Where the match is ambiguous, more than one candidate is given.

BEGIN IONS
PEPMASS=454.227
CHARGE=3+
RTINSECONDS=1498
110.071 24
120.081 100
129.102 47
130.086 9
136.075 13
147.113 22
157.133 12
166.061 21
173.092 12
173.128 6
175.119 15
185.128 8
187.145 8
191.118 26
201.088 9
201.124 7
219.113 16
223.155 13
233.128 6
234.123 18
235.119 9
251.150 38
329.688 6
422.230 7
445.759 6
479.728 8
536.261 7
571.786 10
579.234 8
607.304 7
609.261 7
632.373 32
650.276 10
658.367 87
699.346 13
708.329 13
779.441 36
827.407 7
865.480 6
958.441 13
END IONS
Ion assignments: 147.11: y1 | 699.35: y6 | 827.41: y7 | 958.44: y8 | 479.73: y8^2 | 536.26: y9^2 | 571.79: y10^2 | 607.30: y11^2 | 219.11: b2 | 129.10: y1-H2O | 130.09: y1-NH3 | 173.09: y3-H2O^2 | 191.12: a2 | 110.07: immonium H | 120.08: immonium F
Candidate: FAALMQHQATDK
Match probability: 0.99
Mods: none | Matched intensity: 44% | Protein's organism: Mus musculus | Neutral mass: 1359.659 Da | Stretches of unproven order: H7-D11

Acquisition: Species listed for the study: Homo sapiens and Mus musculus. Sample conditions: strain: C57BL/6; material: cerebellum; genotype: wild type; extract: whole tissue lysate (8 M urea); method: Orbitrap Exploris 480. Protease used: trypsin. Fragmentation used: HCD.